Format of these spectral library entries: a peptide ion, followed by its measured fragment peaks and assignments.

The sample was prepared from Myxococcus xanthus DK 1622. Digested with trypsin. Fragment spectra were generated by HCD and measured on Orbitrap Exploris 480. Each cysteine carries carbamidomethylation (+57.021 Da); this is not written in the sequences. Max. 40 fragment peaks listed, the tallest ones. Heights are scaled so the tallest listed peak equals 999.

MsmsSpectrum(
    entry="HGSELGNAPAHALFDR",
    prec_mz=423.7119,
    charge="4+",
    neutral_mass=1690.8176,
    mz_values=[926.465,758.387,733.390,634.323,621.336,619.323,617.304,616.312,586.291,580.318,579.325,577.273,576.280,567.236,565.313,555.361,551.255,550.289,524.240,506.254,499.260,463.745,448.230,436.196,415.215,411.162,405.209,379.701,359.242,327.127,323.160,289.146,288.149,284.122,281.060,276.164,271.123,260.194,253.067,251.149],
    intensity_values=[125,130,530,999,258,143,361,171,305,114,293,142,138,959,127,228,164,133,97,101,118,427,116,640,134,564,128,364,242,96,128,118,534,200,96,122,433,106,902,171],
    assignment=["y8","y6","","","y5","","","","","","","","y11-NH3++","","","","","y4","b5","","y9++","y8++","","","y7++","b4","","y6++","","","","","","","","","","","",""]
)
Probability correct: 99%